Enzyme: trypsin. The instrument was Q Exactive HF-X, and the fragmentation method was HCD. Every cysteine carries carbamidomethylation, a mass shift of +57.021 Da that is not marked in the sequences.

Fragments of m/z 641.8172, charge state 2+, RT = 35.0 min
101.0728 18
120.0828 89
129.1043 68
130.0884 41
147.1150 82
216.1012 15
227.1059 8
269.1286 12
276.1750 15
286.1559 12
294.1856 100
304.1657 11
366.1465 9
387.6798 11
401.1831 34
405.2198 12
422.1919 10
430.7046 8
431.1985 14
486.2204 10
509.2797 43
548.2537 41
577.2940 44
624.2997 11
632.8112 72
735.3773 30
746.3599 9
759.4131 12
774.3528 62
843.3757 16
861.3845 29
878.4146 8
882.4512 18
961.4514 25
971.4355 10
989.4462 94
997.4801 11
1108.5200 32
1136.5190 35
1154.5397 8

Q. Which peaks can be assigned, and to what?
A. y1 +K 147.1150; y2 +F 294.1856; y4 +SQ 509.2797; y6 +PE 735.3773; y7 +F 882.4512; y8 +D 997.4801; y9(2+) +R 577.2940; b2 +ER 286.1559; b3 +D 401.1831; b4 +F 548.2537; b6 +PE 774.3528; b6(2+) 387.6798; b7 +S 861.3845; b7(2+) 431.1985; b8 +Q 989.4462; b9 +F 1136.5190; y1-18 129.1043; y1-17 130.0884; y2-18 276.1750; y3-17 405.2198; b2-17 269.1286; b7-18 843.3757; b7-18(2+) 422.1919; b8-18 971.4355; b8-18(2+) 486.2204; a6 746.3599; a8 961.4514; a9 1108.5200; parent-18(2+) 632.8112; SQ internal 216.1012; PE internal 227.1059; imm Q 101.0728; imm F 120.0828

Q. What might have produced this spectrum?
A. ERDFPESQFK
Match probability: 99%
Alternatives: none close

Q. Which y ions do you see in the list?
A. y1, y2, y4, y6, y7, y8 and y9.

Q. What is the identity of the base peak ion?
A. m/z 294.1856 is labelled y2, which refers to the last 2 residues (FK), charge 1+.